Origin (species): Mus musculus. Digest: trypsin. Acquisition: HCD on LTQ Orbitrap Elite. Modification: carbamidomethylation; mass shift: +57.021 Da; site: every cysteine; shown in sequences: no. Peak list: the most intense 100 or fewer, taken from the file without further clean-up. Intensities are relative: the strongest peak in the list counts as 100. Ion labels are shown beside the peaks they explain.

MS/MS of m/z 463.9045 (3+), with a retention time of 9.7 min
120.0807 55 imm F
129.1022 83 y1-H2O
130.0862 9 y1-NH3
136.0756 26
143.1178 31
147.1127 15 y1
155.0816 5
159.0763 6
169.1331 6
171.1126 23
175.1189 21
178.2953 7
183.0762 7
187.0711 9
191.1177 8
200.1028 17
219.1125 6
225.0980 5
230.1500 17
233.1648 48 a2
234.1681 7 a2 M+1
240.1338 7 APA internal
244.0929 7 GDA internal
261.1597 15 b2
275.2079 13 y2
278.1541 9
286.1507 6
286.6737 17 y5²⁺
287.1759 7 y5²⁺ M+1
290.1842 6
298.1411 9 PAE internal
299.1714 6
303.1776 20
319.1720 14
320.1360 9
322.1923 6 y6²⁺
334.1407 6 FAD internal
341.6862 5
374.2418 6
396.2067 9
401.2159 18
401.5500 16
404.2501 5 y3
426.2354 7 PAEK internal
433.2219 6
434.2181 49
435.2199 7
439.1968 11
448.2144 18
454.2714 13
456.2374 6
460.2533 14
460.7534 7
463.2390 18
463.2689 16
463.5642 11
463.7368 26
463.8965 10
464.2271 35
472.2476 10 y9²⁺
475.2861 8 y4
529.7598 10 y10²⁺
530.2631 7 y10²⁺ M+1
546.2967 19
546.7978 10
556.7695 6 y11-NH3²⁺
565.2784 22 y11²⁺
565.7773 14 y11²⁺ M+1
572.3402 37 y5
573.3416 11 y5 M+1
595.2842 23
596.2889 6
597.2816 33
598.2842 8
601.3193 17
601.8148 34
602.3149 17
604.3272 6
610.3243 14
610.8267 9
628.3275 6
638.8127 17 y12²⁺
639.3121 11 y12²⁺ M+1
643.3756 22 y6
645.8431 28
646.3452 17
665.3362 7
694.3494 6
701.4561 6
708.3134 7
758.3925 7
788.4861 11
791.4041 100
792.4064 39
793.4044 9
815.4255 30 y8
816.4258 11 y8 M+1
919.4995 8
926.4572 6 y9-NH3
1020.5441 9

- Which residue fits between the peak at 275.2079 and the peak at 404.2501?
  Measured gap 129.0422 versus residue mass 129.0426: a match to glutamate (E).

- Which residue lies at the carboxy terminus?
  K, lysine.

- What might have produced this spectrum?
  LFADQGDAPAEKK
Posterior probability: 0.99
Alternatives: none

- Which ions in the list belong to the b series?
  b2.

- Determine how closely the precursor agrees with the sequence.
  m/z calculated: 463.9051. Resulting error: -1.4 ppm.

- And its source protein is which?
  Scm polycomb group protein like 2 (Scml2, B1AVB3), residues 373 to 385.